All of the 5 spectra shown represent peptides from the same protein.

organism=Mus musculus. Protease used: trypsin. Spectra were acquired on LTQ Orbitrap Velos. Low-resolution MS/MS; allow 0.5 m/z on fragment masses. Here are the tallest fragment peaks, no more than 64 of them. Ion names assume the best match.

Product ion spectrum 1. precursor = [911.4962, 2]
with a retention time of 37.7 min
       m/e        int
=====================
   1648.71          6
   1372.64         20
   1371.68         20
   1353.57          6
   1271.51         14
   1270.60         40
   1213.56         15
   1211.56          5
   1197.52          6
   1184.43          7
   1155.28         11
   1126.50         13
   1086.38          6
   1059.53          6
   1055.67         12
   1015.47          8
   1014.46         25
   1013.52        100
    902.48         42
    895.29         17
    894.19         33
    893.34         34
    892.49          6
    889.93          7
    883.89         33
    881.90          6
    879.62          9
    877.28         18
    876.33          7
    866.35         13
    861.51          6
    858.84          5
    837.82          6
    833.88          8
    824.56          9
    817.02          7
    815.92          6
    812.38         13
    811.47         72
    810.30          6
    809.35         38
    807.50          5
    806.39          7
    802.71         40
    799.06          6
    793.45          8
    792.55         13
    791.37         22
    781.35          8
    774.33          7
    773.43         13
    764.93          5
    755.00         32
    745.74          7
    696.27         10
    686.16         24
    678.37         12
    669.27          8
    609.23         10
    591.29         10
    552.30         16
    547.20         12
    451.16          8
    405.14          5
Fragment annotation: y5+ = 547.20, y9+ = 1013.52, y10+ +L = 1126.50, y11+ +S = 1213.56, y12+ +G = 1270.60, y13+ +T = 1371.68, y14++ +H = 755.00, y15++ +L = 811.47, b4+ = 451.16, b5+ +T = 552.30, b6+ +G = 609.23, b7+ +S = 696.27, b8+ +L = 809.35, b8++ = 405.14, b16++ = 824.56, y13-H2O+ = 1353.57, b6-H2O+ = 591.29, b7-H2O+ = 678.37, b8-H2O+ = 791.37, a8+ = 781.35, precursor-H2O++ = 902.48, b8-H2O+ isotope = 792.55, b8+ isotope = 810.30, y9+ isotope = 1014.46, y12+ isotope = 1271.51, y13+ isotope = 1372.64
Leading candidate: AELHTGSLPQIQSTALR
ID confidence: firm
Other possibilities: none close

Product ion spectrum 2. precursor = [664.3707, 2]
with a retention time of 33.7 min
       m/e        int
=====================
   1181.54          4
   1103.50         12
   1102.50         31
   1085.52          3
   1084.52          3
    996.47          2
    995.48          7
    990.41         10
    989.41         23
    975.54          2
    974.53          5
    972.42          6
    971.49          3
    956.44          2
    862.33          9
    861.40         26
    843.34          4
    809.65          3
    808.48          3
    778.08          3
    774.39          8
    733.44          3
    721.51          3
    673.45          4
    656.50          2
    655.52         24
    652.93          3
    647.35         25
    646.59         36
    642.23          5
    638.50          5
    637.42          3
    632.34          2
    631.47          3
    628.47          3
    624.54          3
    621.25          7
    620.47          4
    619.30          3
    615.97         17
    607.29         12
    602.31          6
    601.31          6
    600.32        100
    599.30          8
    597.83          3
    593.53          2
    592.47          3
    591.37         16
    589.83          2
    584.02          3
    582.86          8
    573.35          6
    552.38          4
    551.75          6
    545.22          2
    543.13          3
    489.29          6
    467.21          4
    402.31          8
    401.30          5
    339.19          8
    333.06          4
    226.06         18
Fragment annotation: y3+ +GEK = 333.06, y4+ +R = 489.29, y5+ +L = 602.31, y6+ +A = 673.45, y7+ +T = 774.39, y8+ +S = 861.40, y9+ +Q = 989.41, y10+ +I = 1102.50, y10++ = 551.75, y11++ +Q = 615.97, b2+ +PQ = 226.06, b3+ +I = 339.19, b4+ +Q = 467.21, b9+ = 995.48, b11+ +GE = 1181.54, b11++ = 591.37, y8-H2O+ = 843.34, y9-H2O+ = 971.49, y9-NH3+ = 972.42, y10-H2O+ = 1084.52, y10-NH3+ = 1085.52, y11-H2O++ or y11-NH3++ = 607.29, precursor-H2O++ = 655.52, y8+ isotope = 862.33, y9+ isotope = 990.41, b9+ isotope = 996.47, y10+ isotope = 1103.50
Leading candidate: PQIQSTALRGEK
ID confidence: firm
Other possibilities: none close

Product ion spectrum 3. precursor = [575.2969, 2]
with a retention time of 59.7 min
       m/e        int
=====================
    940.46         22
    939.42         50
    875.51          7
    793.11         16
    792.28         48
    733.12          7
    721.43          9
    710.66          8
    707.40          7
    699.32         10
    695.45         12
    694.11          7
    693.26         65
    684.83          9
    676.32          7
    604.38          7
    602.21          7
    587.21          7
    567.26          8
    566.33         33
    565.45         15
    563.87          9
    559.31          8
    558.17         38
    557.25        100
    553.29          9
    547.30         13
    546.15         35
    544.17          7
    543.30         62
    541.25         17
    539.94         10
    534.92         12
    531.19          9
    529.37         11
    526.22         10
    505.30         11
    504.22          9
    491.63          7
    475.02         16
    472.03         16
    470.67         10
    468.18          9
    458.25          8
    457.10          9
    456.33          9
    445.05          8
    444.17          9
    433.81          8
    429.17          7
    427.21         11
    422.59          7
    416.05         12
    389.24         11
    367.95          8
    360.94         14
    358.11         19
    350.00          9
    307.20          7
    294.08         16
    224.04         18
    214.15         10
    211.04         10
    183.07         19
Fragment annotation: y2+ +WR = 360.94, y3+ +N = 475.02, y4+ +A = 546.15, y5+ +F = 693.26, y6+ +V = 792.28, y7+ +M(+15.99) = 939.42, b2+ +PL = 211.04, b3+ +M(+15.99) = 358.11, b5+ +VF = 604.38, y5-NH3+ = 676.32, b5-NH3+ = 587.21, a2+ = 183.07, a4+ = 429.17, precursor-H2O++ = 566.33, y4+ isotope = 547.30, y5+ isotope = 694.11, y6+ isotope = 793.11, y7+ isotope = 940.46
Leading candidate: PLM(+15.99)VFANWR
ID confidence: firm
Other possibilities: none close

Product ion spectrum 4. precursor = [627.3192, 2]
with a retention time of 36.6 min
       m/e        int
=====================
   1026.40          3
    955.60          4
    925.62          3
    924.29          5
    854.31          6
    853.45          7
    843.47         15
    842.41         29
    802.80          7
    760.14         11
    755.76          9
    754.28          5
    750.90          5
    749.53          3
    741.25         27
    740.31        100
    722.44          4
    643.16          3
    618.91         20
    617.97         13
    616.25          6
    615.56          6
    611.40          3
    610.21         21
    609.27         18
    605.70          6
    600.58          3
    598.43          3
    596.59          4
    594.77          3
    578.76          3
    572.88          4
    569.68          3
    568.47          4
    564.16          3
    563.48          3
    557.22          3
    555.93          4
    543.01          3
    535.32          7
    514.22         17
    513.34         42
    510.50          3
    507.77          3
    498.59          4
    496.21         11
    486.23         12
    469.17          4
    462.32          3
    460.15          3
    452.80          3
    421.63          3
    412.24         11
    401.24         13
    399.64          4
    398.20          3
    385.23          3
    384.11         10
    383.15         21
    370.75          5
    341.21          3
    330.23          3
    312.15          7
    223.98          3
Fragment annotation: y3+ +NHK = 398.20, y4+ +A = 469.17, y5+ +C(+71.04) = 643.16, y6+ +P = 740.31, y7+ +I = 853.45, y9++ +TA = 513.34, b3+ +DLT = 330.23, b4+ +A = 401.24, b3-H2O+ = 312.15, b4-H2O+ = 383.15, b5-H2O+ = 496.21, a5+ = 486.23, y6+ isotope = 741.25
Leading candidate: DLTAIPC(+71.04)ANHK
ID confidence: firm
Other possibilities: none close

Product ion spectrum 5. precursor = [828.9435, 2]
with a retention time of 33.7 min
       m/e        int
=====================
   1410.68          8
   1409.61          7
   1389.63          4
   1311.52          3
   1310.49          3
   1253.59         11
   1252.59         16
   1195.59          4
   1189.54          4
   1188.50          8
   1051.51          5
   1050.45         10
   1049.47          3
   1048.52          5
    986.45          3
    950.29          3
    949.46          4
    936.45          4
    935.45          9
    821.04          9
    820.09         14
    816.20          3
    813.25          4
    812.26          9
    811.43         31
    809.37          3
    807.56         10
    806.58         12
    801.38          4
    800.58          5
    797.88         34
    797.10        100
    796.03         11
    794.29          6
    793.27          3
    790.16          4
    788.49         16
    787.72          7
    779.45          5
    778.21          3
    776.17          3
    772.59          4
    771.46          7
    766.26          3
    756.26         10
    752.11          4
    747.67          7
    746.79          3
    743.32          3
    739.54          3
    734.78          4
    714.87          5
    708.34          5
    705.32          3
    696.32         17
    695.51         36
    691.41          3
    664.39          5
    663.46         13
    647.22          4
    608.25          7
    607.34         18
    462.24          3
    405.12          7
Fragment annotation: y5+ = 607.34, y6+ +T = 708.34, y8+ +IN = 935.45, y9+ +L = 1048.52, y10+ +M(+15.99) = 1195.59, y11+ +G = 1252.59, y12+ +H = 1389.63, y12++ = 695.51, b4+ = 405.12, b5+ +G = 462.24, b9+ = 949.46, b10+ +T = 1050.45, b12+ +PY = 1310.49, b13+ +V = 1409.61, y6-NH3+ = 691.41, precursor-H2O++ = 820.09, y5+ isotope = 608.25, y8+ isotope = 936.45, b9+ isotope = 950.29, y9+ isotope = 1049.47, b10+ isotope = 1051.51, y11+ isotope = 1253.59, b12+ isotope = 1311.52, b13+ isotope = 1410.68
Leading candidate: GPLHGM(+15.99)LINTPYVTK
ID confidence: firm
Other possibilities: none close

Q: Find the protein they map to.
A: Acetyl-CoA carboxylase 1 (Acaca, Q5SWU9).